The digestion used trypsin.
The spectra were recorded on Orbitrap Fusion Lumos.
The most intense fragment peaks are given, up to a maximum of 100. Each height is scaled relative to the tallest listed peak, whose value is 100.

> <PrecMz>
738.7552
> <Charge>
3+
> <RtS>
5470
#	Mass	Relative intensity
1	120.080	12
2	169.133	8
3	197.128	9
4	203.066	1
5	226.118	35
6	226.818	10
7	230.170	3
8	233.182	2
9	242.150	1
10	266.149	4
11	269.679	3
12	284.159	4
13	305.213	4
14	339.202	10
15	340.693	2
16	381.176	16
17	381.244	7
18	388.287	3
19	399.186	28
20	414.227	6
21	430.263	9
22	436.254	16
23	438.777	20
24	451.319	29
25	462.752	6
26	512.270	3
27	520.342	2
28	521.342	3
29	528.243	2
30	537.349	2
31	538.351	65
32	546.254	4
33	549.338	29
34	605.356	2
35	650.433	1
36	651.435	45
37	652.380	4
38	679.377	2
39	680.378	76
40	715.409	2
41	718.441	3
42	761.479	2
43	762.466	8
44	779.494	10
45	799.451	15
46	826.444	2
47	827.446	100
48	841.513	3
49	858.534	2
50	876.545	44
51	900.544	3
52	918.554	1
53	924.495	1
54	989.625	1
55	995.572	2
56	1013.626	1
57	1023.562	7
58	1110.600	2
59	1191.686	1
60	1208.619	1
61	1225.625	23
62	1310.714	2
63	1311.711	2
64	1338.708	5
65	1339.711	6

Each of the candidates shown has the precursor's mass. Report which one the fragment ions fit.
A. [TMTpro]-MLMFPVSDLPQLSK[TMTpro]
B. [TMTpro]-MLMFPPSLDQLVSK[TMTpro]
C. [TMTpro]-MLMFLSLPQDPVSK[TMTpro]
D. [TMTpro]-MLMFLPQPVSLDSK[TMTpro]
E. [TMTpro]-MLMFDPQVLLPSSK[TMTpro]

Choose A, [TMTpro]-MLMFPVSDLPQLSK[TMTpro]. b and y ions matched: 18 for A, 8 for B, 7 for C, 7 for D and 7 for E.

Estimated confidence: near certain, 99%
Ions assigned: imm. F (120.08), PV-CO internal (169.13), PV internal (197.13), SD internal (203.07), PQ internal (226.12), QL internal (242.15), PVS-H2O internal (266.15), y(2)++ (269.68), PVS internal (284.16), intact tag (305.21), LPQ internal (339.20), y(4)-H2O++ (381.24), PVSD internal (399.19), y(5)-NH3++ (430.26), b(1) (436.25), y(5)++ (438.78), y(1) (451.32), PVSDL internal (512.27), y(2)-H2O (520.34), a(2) (521.34), y(2) (538.35), b(2) (549.34), y(3) (651.44), a(3) (652.38), b(3) (680.38), y(4)-H2O (761.48), y(4)-NH3 (762.47), y(4) (779.49), a(4) (799.45), b(4) (827.45), y(5)-H2O (858.53), y(5) (876.55), b(5) (924.50), y(6) (989.63), a(6) (995.57), b(6) (1023.56), b(7) (1110.60), y(8) (1191.69), b(8) (1225.63), a(9) (1310.71), a(9) isotope (1311.71), b(9) (1338.71), b(9) isotope (1339.71)